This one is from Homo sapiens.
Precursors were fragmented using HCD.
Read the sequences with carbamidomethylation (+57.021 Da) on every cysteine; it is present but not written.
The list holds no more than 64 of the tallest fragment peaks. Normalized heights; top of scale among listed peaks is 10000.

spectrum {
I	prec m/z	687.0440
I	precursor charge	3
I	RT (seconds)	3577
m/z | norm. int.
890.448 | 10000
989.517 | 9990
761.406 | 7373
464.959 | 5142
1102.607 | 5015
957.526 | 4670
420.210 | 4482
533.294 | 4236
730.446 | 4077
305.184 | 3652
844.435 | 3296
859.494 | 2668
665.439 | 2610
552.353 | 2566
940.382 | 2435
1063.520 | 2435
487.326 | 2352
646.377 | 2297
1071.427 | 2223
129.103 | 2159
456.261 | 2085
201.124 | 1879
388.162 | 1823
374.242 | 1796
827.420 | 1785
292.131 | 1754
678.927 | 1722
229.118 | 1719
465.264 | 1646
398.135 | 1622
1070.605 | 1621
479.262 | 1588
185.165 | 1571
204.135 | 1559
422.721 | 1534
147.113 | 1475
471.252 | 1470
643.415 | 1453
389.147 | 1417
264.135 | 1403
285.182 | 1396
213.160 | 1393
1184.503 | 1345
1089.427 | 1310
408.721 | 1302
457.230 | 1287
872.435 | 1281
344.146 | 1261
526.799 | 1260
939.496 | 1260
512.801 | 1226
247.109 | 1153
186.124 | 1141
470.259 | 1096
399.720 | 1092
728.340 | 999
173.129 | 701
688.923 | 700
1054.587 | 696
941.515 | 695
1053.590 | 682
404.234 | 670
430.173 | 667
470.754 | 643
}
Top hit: STLTGK[Carbamyl]NVLIVEDIIDTGK 65%; or [Carbamyl]-STLTGKNVLIVEDIIDTGK 25%
The site of the modification is ambiguous.
Species: Homo sapiens | Measured neutral mass: 2058.110 Da
Fragment matches, taking the likeliest candidate: 890.448 = y8+ | 989.517 = y9+ | 761.406 = y7+ | 1102.607 = y10+ | 957.526 = b9+ | 420.210 = y4+ | 533.294 = y5+ | 305.184 = y3+ | 646.377 = y6+ | 129.103 = y1-H2O+ | 201.124 = internal-VE-CO | 827.420 = b8-NH3+ | 229.118 = internal-VE | 185.165 = internal-VL-CO | 204.135 = y2+ | 147.113 = y1+ | 213.160 = internal-VL | 457.230 = internal-IVED | 872.435 = y8-H2O+ | 344.146 = internal-VED | 186.124 = y2-H2O+ | 1054.587 = b10-NH3+ isotope | 1053.590 = b10-NH3+ | 470.754 = b9-NH3++